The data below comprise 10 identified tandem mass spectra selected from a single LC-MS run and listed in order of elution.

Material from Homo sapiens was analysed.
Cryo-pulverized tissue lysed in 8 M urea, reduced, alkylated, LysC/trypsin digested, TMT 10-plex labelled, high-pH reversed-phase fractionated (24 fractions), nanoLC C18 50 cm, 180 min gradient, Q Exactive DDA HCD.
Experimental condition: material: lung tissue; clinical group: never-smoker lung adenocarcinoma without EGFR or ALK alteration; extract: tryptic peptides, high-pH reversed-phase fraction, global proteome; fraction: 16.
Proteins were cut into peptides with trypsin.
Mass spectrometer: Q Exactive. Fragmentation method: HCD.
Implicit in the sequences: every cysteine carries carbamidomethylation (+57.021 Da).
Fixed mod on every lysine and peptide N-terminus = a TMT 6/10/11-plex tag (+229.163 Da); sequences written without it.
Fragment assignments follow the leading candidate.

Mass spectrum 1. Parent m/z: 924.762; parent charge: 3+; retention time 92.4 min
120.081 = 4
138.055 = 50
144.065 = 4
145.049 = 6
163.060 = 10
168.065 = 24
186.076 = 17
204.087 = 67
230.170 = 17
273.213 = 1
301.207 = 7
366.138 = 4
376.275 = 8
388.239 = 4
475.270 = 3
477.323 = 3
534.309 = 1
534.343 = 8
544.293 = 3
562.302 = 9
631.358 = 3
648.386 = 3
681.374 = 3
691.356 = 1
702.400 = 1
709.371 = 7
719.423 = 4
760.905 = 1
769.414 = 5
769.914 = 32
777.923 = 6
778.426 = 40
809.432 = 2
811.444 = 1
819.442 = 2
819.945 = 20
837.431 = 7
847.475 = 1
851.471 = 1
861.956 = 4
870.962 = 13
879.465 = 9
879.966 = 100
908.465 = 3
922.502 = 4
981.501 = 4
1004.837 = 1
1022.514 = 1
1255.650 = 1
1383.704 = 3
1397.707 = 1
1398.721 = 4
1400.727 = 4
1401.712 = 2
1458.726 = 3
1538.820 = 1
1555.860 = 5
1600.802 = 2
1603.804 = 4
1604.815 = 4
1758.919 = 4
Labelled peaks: 879.966 -> Y1(2+), 204.087 -> ox HexNAc, 138.055 -> ox HexNAc fragment, 778.426 -> Y0(2+), 168.065 -> ox HexNAc-2H2O, 230.170 -> tag ion, 186.076 -> ox HexNAc-H2O, 562.302 -> b4, 534.343 -> y3, 376.275 -> y1, 837.431 -> b6, 301.207 -> b1, 709.371 -> b5, 366.138 -> ox HexHexNAc, 719.423 -> y5, 120.081 -> imm(F), 981.501 -> Y2(2+), 144.065 -> ox HexNAc fragment, 1758.919 -> Y1, 388.239 -> b2, 648.386 -> y4, 477.323 -> y2, 908.465 -> b7, 475.270 -> b3, 544.293 -> b4-H2O, 681.374 -> a5, 631.358 -> y4-NH3, 809.432 -> a6, 1255.650 -> y10, 702.400 -> y5-NH3, 1022.514 -> b8, 847.475 -> y6, 691.356 -> b5-H2O, 273.213 -> a1, 534.309 -> a4
Proposed peptides:
* ASSSFQAN(+1216.42)GTK, 90%
Calculated monoisotopic mass: 2771.2636 Da
Intensity explained: 74%
Cleavages seen: 10 of 10
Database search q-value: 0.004
From protein: Napsin-A (NAPSA, O96009)

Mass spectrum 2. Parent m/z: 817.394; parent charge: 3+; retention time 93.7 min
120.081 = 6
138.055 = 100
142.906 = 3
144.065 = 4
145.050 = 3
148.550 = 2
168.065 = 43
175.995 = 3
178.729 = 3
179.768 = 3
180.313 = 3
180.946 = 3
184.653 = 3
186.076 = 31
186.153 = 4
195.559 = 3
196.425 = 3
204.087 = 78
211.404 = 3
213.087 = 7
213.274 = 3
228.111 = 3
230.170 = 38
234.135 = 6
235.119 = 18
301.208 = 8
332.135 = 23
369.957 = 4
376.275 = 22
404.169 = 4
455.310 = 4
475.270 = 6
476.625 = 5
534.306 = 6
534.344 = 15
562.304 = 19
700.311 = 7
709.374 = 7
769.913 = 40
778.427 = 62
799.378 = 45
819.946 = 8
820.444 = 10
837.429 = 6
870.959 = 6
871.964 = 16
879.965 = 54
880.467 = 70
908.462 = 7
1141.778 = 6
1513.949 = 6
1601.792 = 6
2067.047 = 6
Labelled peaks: 138.055 -> ox HexNAc fragment, 204.087 -> ox HexNAc, 880.467 -> a7, 778.427 -> Y0(2+), 879.965 -> Y1(2+), 168.065 -> ox HexNAc-2H2O, 230.170 -> tag ion, 186.076 -> ox HexNAc-H2O, 376.275 -> y1, 562.304 -> b4, 534.344 -> y3, 301.208 -> b1, 709.374 -> b5, 908.462 -> b7, 120.081 -> imm(F), 475.270 -> b3, 534.306 -> a4, 837.429 -> b6, 144.065 -> ox HexNAc fragment
Proposed peptides:
* ASSSFQAN(+892.32)GTK selected as M+2, 90%
Calculated monoisotopic mass: 2447.1580 Da
Intensity explained: 68%
Cleavages seen: 8 of 10
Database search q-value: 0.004
From protein: Napsin-A (NAPSA, O96009)

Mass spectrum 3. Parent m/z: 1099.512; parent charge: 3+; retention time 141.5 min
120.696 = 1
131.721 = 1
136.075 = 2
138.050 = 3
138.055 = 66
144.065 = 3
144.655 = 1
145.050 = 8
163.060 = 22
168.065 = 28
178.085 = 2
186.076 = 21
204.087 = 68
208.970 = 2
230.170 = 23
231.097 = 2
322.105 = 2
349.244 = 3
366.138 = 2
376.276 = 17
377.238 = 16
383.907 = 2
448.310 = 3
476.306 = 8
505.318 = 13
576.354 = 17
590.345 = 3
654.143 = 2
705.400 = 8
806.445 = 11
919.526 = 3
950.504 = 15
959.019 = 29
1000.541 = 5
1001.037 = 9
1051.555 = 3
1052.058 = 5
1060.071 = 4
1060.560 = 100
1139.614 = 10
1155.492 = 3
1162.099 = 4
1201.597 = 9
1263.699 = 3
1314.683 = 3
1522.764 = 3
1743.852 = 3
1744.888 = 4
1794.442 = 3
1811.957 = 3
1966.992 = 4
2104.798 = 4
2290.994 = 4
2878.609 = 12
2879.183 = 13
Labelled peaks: 1060.560 -> Y1(2+), 204.087 -> ox HexNAc, 138.055 -> ox HexNAc fragment, 959.019 -> Y0(2+), 168.065 -> ox HexNAc-2H2O, 230.170 -> tag ion, 186.076 -> ox HexNAc-H2O, 576.354 -> y3, 376.276 -> y1, 377.238 -> b1, 505.318 -> y2, 806.445 -> y5, 1139.614 -> y8, 476.306 -> b2, 705.400 -> y4, 1162.099 -> Y2(2+), 590.345 -> b3, 448.310 -> a2, 349.244 -> a1, 919.526 -> y6, 144.065 -> ox HexNAc fragment, 366.138 -> ox HexHexNAc, 231.097 -> int TE, 136.075 -> imm(Y)
Proposed peptides:
* FVN(+1378.48)STGYLTEAEK selected as M+1, 90%
Calculated monoisotopic mass: 3294.5054 Da
Intensity explained: 75%
Cleavages seen: 10 of 12
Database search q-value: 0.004
From protein: Formylglycine-generating enzyme (SUMF1, Q8NBK3)

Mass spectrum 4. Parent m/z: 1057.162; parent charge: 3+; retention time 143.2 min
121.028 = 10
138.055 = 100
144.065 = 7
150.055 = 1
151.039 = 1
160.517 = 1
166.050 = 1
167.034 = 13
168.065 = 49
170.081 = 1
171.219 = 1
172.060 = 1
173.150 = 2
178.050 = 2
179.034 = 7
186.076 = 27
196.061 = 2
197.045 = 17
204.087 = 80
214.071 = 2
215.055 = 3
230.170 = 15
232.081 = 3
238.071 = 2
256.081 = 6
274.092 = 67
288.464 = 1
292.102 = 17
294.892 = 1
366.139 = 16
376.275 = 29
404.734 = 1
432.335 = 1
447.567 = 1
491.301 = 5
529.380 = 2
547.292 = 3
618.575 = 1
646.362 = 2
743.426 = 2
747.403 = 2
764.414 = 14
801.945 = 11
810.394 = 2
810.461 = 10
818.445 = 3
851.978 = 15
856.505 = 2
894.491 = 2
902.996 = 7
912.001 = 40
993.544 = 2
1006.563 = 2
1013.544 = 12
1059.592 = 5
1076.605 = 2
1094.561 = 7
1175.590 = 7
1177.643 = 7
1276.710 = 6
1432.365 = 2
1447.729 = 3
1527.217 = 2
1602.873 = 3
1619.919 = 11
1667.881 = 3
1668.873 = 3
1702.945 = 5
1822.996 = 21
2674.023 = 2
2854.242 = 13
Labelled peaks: 138.055 -> ox HexNAc fragment, 204.087 -> ox HexNAc, 274.092 -> ox NeuAc-H2O, 168.065 -> ox HexNAc-2H2O, 912.001 -> Y1(2+), 376.275 -> y1, 186.076 -> ox HexNAc-H2O, 1822.996 -> Y1, 292.102 -> ox NeuAc, 366.139 -> ox HexHexNAc, 230.170 -> tag ion, 764.414 -> y4, 1013.544 -> Y2(2+), 1619.919 -> Y0, 810.461 -> Y0(2+), 1094.561 -> Y3(2+), 144.065 -> ox HexNAc fragment, 1175.590 -> Y4(2+), 1177.643 -> y8, 1276.710 -> y9, 491.301 -> y2, 1076.605 -> y7, 856.505 -> b6, 743.426 -> b5
Proposed peptides:
* N(+1548.54)VTAQICIDK selected as M+1, 90%
Calculated monoisotopic mass: 3167.4567 Da
Intensity explained: 76%
Cleavages seen: 7 of 9
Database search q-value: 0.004
From protein: Collagen alpha-1(VI) chain (COL6A1, P12109)

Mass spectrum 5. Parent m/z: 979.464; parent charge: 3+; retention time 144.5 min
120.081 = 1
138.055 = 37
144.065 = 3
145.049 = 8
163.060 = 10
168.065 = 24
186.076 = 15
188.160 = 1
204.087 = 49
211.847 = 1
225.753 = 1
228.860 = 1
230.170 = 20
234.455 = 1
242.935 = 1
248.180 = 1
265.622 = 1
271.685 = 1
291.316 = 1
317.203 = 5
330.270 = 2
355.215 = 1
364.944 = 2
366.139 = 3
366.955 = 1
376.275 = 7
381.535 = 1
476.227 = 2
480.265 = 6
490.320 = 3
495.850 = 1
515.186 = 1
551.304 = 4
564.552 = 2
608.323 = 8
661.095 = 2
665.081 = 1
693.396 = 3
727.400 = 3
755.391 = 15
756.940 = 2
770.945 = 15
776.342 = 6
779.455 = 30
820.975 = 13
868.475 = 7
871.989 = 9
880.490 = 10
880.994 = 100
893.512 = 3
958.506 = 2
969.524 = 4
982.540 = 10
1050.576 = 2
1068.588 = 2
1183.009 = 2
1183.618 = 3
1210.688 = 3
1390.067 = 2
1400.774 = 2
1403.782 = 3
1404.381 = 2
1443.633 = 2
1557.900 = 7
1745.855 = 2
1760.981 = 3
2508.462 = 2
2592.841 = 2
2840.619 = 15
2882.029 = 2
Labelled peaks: 880.994 -> Y1(2+), 204.087 -> ox HexNAc, 138.055 -> ox HexNAc fragment, 779.455 -> Y0(2+), 168.065 -> ox HexNAc-2H2O, 230.170 -> tag ion, 755.391 -> b5, 186.076 -> ox HexNAc-H2O, 982.540 -> Y2(2+), 608.323 -> b4, 376.275 -> y1, 1557.900 -> Y0, 868.475 -> b6, 480.265 -> b2, 317.203 -> b1, 969.524 -> b7, 551.304 -> b3, 366.139 -> ox HexHexNAc, 144.065 -> ox HexNAc fragment, 490.320 -> y2, 727.400 -> a5, 1760.981 -> Y1, 1050.576 -> b8-H2O, 1068.588 -> b8, 120.081 -> imm(F)
Proposed peptides:
* SYAGFLTVN(+1378.48)K, 90%
Calculated monoisotopic mass: 2935.3725 Da
Intensity explained: 71%
Cleavages seen: 9 of 9
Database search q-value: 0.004
From protein: Probable serine carboxypeptidase CPVL (CPVL, Q9H3G5)

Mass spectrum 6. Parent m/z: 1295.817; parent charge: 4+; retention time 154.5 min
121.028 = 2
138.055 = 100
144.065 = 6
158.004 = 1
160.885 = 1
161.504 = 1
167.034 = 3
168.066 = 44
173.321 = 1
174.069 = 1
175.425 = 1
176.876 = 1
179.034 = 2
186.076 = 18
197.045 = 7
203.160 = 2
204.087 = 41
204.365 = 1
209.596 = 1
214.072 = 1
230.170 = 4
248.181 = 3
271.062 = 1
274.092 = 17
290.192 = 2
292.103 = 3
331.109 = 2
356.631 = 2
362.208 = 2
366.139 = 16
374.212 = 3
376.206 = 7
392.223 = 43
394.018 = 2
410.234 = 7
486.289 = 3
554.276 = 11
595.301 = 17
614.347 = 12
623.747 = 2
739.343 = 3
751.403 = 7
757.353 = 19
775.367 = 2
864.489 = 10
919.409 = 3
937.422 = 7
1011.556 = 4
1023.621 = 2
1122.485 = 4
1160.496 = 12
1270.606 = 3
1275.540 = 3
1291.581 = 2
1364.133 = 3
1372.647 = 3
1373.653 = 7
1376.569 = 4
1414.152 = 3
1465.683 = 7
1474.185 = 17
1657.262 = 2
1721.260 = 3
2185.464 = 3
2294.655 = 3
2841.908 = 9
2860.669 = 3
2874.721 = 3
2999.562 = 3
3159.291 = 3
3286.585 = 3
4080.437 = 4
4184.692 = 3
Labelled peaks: 138.055 -> ox HexNAc fragment, 168.066 -> ox HexNAc-2H2O, 204.087 -> ox HexNAc, 186.076 -> ox HexNAc-H2O, 1474.185 -> Y1(2+), 274.092 -> ox NeuAc-H2O, 595.301 -> y4, 366.139 -> ox HexHexNAc, 614.347 -> b3, 1160.496 -> y9, 864.489 -> b5, 376.206 -> b4(2+), 751.403 -> b4, 144.065 -> ox HexNAc fragment, 230.170 -> tag ion, 1011.556 -> b6, 1376.569 -> y11, 1372.647 -> Y0(2+), 486.289 -> b2, 292.103 -> ox NeuAc
Proposed peptides:
* QQQHLFGSNVTDCSGNFCLFR, glycosylated (about 2434 Da of glycan, composition uncertain), taking the precursor as the M+2 isotope peak, 90%

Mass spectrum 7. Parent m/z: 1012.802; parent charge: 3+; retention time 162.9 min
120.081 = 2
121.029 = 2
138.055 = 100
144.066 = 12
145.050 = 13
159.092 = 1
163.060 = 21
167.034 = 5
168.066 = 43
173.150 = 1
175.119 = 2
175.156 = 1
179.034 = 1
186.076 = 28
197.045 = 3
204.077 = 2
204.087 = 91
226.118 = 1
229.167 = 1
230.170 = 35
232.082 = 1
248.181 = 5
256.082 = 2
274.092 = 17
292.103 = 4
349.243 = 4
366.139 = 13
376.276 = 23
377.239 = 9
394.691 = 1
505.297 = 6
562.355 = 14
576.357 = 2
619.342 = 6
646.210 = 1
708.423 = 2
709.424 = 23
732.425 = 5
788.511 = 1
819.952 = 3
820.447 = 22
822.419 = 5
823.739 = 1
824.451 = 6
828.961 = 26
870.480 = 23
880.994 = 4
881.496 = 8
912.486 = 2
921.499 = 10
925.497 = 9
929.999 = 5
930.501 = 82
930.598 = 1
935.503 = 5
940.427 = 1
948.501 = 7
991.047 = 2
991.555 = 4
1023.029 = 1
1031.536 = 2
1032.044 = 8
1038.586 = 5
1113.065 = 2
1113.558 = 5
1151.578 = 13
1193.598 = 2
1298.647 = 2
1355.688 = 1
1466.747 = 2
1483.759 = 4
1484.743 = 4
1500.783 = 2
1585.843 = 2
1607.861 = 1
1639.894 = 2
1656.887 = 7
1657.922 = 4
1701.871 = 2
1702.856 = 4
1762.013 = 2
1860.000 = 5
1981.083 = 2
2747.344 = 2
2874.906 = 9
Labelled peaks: 138.055 -> ox HexNAc fragment, 204.087 -> ox HexNAc, 168.066 -> ox HexNAc-2H2O, 230.170 -> tag ion, 186.076 -> ox HexNAc-H2O, 828.961 -> Y0(2+), 376.276 -> y1, 709.424 -> y3, 562.355 -> y2, 366.139 -> ox HexHexNAc, 144.066 -> ox HexNAc fragment, 925.497 -> y5, 377.239 -> b1, 1032.044 -> Y2(2+), 948.501 -> b6, 505.297 -> b2, 619.342 -> b3, 824.451 -> y4, 732.425 -> b4, 1860.000 -> Y1, 1038.586 -> y6, 1113.558 -> Y3(2+) 13C, 349.243 -> a1, 1113.065 -> Y3(2+), 120.081 -> imm(F), 159.092 -> imm(W)
Proposed peptides:
* FQNITDFWK carrying about 1378 Da of N-glycan of unsettled composition, taking the precursor as the M+1 isotope peak, 90%

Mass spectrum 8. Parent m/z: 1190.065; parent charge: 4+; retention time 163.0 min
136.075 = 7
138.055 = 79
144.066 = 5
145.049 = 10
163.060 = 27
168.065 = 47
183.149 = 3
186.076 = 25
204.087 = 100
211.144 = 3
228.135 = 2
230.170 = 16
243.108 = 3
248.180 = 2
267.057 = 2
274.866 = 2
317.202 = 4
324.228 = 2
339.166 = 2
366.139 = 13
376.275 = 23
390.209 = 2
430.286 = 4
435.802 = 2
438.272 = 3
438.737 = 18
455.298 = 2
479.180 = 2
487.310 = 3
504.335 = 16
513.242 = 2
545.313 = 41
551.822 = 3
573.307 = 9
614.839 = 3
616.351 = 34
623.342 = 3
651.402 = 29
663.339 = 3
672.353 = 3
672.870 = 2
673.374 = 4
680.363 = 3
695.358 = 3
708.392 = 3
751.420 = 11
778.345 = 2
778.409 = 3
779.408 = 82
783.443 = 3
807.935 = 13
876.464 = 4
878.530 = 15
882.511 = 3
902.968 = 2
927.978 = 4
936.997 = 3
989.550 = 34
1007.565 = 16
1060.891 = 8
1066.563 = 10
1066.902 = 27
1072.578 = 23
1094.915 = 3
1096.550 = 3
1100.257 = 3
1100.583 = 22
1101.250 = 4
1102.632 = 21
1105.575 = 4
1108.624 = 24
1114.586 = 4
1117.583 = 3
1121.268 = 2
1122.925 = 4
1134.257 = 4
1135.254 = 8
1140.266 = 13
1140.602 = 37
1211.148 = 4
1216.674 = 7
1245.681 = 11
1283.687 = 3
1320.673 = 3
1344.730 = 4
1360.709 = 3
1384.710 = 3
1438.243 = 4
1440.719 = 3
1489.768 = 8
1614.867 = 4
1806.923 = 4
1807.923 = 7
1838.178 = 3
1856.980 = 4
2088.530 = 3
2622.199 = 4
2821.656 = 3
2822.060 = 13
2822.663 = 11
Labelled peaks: 204.087 -> ox HexNAc, 779.408 -> b5, 138.055 -> ox HexNAc fragment, 168.065 -> ox HexNAc-2H2O, 545.313 -> b3, 1140.602 -> Y1(3+) 13C, 616.351 -> b4, 989.550 -> b7, 651.402 -> y3, 186.076 -> ox HexNAc-H2O, 1108.624 -> y7, 1072.578 -> Y0(3+), 376.275 -> y1, 1102.632 -> b8, 230.170 -> tag ion, 504.335 -> y2, 1007.565 -> y6, 878.530 -> y5, 1140.266 -> Y1(3+), 366.139 -> ox HexHexNAc, 1245.681 -> y8, 751.420 -> a5, 1216.674 -> b9, 136.075 -> imm(Y), 144.066 -> ox HexNAc fragment, 430.286 -> b2, 1614.867 -> b13, 927.978 -> y14-NH3(2+), 1105.575 -> y17-NH3(2+), 1856.980 -> b15, 876.464 -> b6, 317.202 -> b1, 1344.730 -> b10, 487.310 -> y2-NH3, 623.342 -> y8(2+), 183.149 -> int PI-CO, 1384.710 -> y22-H2O(2+), 680.363 -> y9(2+), 211.144 -> int PI, 243.108 -> int NQ, 438.272 -> int PILN, 228.135 -> int LN, 324.228 -> int PIL
Proposed peptides:
* SLDAYPILNQAQALEN(+1540.53)HTEVQFQK selected as M+1, 90%
Calculated monoisotopic mass: 4755.2313 Da
Intensity explained: 72%
Cleavages seen: 19 of 23
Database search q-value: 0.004
From protein: Integrin alpha-3 (ITGA3, P26006)

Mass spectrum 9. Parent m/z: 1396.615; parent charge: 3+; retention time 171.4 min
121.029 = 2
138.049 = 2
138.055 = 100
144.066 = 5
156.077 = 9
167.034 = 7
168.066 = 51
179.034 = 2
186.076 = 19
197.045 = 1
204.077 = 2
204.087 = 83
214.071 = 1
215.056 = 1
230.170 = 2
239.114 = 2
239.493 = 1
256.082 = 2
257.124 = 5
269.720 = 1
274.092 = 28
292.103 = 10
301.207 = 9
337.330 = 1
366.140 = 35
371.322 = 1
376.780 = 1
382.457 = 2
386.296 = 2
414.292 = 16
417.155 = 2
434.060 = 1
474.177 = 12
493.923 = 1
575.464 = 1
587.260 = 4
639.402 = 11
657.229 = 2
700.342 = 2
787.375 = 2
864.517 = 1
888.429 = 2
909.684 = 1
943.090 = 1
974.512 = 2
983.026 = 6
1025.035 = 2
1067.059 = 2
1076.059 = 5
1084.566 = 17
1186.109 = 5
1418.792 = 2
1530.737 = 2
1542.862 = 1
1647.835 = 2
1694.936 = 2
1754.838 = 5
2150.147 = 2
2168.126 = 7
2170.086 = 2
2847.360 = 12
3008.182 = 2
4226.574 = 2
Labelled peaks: 138.055 -> ox HexNAc fragment, 204.087 -> ox HexNAc, 168.066 -> ox HexNAc-2H2O, 366.140 -> ox HexHexNAc, 186.076 -> ox HexNAc-H2O, 1084.566 -> Y1(2+), 414.292 -> b2, 474.177 -> y4, 639.402 -> b4, 156.077 -> y1, 301.207 -> b1, 2168.126 -> Y1, 983.026 -> Y0(2+), 144.066 -> ox HexNAc fragment, 257.124 -> y2, 1186.109 -> Y2(2+), 587.260 -> y5, 230.170 -> tag ion, 888.429 -> y8, 386.296 -> a2, 787.375 -> y7, 239.114 -> y2-H2O, 700.342 -> y6, 417.155 -> y3, 864.517 -> b6
Proposed peptides:
* ALPQPQNVTSLLGCTH with an N-glycan of about 2223 Da, composition not settled, 90%

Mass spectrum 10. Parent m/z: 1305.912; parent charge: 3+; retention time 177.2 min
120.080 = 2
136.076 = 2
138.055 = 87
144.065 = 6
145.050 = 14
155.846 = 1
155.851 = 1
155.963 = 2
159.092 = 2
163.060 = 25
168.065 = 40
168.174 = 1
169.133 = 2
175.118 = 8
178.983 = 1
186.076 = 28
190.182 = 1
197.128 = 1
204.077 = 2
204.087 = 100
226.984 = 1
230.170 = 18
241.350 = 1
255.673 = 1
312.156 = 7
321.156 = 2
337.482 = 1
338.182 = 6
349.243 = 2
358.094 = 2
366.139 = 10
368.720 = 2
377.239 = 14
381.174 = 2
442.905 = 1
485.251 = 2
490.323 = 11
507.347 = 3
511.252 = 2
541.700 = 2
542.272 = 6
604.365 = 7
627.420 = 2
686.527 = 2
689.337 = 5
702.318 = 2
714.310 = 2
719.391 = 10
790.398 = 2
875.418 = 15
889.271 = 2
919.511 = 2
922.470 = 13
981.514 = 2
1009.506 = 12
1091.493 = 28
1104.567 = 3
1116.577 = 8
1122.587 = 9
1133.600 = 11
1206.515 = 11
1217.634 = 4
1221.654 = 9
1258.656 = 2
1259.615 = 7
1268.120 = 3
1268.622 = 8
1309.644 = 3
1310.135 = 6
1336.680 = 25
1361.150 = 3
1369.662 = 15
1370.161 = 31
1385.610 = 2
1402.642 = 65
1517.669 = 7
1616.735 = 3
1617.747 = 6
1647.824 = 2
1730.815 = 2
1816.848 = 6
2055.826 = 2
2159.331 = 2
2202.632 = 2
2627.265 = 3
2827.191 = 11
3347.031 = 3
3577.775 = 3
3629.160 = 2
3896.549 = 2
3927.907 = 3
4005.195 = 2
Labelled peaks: 204.087 -> ox HexNAc, 138.055 -> ox HexNAc fragment, 1402.642 -> y11, 168.065 -> ox HexNAc-2H2O, 1370.161 -> Y1(2+) 13C, 186.076 -> ox HexNAc-H2O, 1091.493 -> y8, 230.170 -> tag ion, 1369.662 -> Y1(2+), 875.418 -> y6, 377.239 -> b1, 1133.600 -> b8, 490.323 -> b2, 1206.515 -> y9, 719.391 -> b4, 366.139 -> ox HexHexNAc, 1116.577 -> b8-NH3, 175.118 -> y1, 1268.622 -> Y0(2+) 13C, 604.365 -> b3, 1517.669 -> y12, 312.156 -> int VDP, 1617.747 -> y13 13C, 542.272 -> y4, 144.065 -> ox HexNAc fragment, 1816.848 -> y15, 338.182 -> y2, 689.337 -> y5, 1268.120 -> Y0(2+), 1616.735 -> y13, 1385.610 -> y11-NH3, 485.251 -> y3, 321.156 -> y2-NH3, 169.133 -> int PV-CO, 349.243 -> a1, 120.080 -> imm(F), 159.092 -> imm(W), 714.310 -> int PVDSEW, 919.511 -> b6, 136.076 -> imm(Y), 197.128 -> int PV
Proposed peptides:
* FLN(+1378.48)DSIVDPVDSEWFGFYR selected as M+2, 90%
Calculated monoisotopic mass: 3912.7078 Da
Intensity explained: 74%
Cleavages seen: 15 of 18
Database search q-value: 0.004
From protein: Palmitoyl-protein thioesterase 1 (PPT1, P50897)